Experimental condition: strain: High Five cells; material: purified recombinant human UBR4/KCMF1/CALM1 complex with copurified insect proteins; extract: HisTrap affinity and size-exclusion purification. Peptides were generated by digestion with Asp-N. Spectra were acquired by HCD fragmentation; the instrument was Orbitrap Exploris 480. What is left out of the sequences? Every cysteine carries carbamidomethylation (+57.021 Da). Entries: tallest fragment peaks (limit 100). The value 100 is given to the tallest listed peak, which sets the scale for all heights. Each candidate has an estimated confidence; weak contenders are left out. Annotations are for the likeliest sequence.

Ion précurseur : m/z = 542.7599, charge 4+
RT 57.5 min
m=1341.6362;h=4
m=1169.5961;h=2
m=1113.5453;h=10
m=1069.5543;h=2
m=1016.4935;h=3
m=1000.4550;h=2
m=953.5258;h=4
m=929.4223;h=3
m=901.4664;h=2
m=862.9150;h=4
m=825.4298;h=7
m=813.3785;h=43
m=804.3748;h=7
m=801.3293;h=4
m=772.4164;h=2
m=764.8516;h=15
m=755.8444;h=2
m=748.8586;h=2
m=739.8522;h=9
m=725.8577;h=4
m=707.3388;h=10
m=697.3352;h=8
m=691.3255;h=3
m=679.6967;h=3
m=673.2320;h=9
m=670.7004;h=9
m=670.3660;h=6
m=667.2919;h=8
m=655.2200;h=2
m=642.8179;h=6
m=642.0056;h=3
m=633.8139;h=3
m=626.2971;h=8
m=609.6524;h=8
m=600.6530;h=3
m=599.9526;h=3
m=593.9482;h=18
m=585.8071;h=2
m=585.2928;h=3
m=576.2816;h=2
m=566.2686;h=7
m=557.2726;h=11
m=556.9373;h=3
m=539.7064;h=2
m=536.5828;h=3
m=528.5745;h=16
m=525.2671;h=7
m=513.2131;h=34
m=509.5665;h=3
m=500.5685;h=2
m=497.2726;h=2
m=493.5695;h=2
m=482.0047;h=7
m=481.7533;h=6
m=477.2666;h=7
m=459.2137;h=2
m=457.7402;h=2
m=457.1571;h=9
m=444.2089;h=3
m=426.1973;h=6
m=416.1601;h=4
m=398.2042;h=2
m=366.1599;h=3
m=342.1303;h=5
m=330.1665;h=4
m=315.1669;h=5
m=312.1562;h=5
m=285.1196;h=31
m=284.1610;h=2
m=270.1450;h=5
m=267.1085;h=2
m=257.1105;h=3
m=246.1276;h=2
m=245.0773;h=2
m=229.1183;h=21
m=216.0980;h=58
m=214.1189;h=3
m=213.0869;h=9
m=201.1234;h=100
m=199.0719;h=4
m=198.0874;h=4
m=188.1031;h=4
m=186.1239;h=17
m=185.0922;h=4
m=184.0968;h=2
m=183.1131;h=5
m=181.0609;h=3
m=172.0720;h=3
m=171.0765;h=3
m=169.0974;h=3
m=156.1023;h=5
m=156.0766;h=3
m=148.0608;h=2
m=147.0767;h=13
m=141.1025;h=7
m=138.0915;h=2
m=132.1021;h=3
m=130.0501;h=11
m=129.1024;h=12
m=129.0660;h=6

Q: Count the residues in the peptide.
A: Its length is 19 residues.

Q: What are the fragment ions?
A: 148.0608 y1 +E, 285.1196 y2 +H, 416.1601 y3 +M, 513.2131 y4 +P, 257.1105 y4^2, 626.2971 y5 +L, 697.3352 y6 +A, 825.4298 y7 +K, 953.5258 y8 +K, 477.2666 y8^2, 1169.5961 y10 +TD, 642.8179 y11^2 +D, 707.3388 y12^2 +E, 764.8516 y13^2 +D, 813.3785 y14^2 +P, 862.9150 y15^2 +V, 229.1183 b2 +DL, 330.1665 b3 +T, 444.2089 b4 +N, 130.0501 y1-H2O, 267.1085 y2-H2O, 633.8139 y11-H2O^2, 755.8444 y13-H2O^2, 804.3748 y14-H2O^2, 312.1562 b3-H2O, 426.1973 b4-H2O, 525.2671 b5-H2O, 201.1234 a2, 185.0922 internal PD-CO, 186.1239 internal NV-CO, 188.1031 internal TN-CO, 198.0874 internal TN-H2O, 213.0869 internal PD, 214.1189 internal NV, 216.0980 internal TN, 245.0773 internal DE, 315.1669 internal TNV, 342.1303 internal PDE, 366.1599 internal PMH, 457.1571 internal PDED, 673.2320 internal PDEDTD

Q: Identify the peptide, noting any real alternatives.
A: DLTNVPDEDTDKKALPMHE (prob. 99%)

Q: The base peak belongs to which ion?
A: m/z 201.1234 corresponds to a2, i.e. the first 2 residues (DL), charge 1+, minus CO.

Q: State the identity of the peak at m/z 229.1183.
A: mz=229.1183; ion=b2; description=the first 2 residues (DL), charge 1+

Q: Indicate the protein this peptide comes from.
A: Biorientation of chromosomes in cell division protein 1-like 1 isoform X1 (LOC113494958, A0A7E5VM79), residues 210 to 228.